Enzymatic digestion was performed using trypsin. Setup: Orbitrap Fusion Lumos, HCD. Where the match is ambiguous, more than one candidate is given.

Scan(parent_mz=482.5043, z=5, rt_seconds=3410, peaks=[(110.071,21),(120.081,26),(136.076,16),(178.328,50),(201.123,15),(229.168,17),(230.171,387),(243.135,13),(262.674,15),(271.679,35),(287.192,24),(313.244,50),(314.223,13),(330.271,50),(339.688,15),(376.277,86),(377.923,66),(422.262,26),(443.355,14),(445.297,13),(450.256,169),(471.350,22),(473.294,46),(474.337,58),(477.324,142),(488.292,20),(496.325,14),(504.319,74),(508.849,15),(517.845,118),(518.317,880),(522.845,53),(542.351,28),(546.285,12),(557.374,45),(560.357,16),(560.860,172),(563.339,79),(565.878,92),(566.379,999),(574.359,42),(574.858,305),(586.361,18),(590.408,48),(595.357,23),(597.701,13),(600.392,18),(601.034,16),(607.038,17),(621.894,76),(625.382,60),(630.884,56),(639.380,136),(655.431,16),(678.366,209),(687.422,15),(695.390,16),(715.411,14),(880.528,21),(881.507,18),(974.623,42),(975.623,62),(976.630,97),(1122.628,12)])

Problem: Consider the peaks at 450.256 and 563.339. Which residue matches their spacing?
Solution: The peaks are 113.083 apart, matching leucine or isoleucine (L/I) with residue mass 113.084.

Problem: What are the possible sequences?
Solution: [+229.1629]-GYLDK[+229.1629]LEPSK[+229.1629]ITK[+229.1629] (very strong)

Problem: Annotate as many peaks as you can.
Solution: immonium Y at 136.076, cleaved tag at 230.171, int LE at 243.135, b1+ at 287.192, y1+ at 376.277, y6+++ at 377.923, a2+ at 422.262, int K[+229.1629]L-CO at 443.355, int SK[+229.1629] at 445.297, b2+ at 450.256, int K[+229.1629]L at 471.350, int DK[+229.1629] at 473.294, y4++ at 474.337, y2+ at 477.324, y5-H2O++ at 508.849, b5++ at 518.317, int PSK[+229.1629] at 542.351, y6-H2O++ at 557.374, b3+ at 563.339, y6++ at 566.379, b6++ at 574.858, y3+ at 590.408, int K[+229.1629]LE at 600.392, b10+++ at 607.038, y7-H2O++ at 621.894, b7++ at 639.380, int PSK[+229.1629]I at 655.431, b4+ at 678.366